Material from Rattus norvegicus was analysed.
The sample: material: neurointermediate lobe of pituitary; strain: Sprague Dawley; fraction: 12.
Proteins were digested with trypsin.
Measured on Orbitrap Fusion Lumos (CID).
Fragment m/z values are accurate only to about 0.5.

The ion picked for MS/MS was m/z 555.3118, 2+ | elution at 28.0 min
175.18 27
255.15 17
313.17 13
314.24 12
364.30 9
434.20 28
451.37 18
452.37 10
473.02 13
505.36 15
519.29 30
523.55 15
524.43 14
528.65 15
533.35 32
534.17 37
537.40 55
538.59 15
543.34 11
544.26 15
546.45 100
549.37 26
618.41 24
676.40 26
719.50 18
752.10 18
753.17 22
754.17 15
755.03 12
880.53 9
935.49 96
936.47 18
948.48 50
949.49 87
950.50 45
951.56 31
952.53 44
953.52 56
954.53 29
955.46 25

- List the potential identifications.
  (tmtpro)-EALTTDR - probable

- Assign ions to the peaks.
  175.18 y1
676.40 y6
434.20 b1
505.36 b2
618.41 b3
719.50 b4
935.49 b6
546.45 precursor-18^2
936.47 b6 iso1

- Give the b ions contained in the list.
  b1, b2, b3, b4 and b6.